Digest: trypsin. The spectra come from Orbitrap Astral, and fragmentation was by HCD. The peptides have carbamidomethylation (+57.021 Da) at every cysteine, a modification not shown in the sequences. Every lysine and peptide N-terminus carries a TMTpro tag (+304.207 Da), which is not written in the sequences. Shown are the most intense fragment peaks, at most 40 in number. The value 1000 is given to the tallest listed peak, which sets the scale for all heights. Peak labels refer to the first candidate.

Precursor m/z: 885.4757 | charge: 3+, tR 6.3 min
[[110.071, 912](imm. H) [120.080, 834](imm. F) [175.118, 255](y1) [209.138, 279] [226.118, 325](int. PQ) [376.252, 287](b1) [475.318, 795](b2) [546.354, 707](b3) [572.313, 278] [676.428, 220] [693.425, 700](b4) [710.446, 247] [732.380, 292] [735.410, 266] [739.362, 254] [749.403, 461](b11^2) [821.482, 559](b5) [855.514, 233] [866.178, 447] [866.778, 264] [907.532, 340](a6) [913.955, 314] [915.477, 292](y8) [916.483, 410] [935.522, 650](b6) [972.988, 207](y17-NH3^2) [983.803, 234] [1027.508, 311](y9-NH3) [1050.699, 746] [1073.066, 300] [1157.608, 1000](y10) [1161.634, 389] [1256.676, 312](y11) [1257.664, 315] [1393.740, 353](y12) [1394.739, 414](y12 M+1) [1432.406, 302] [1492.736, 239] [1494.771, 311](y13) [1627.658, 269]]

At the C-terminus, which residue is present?
R (arginine).

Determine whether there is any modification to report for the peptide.
Nope.

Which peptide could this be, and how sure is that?
- AVAFQNPQTHVIENLHAAAYR - 99%

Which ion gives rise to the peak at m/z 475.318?
That's b2 at m/z 475.318, in other words the first 2 residues (AV), charge 1+.

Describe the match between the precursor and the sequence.
We calculate m/z 885.4756, so the error is +0.1 ppm.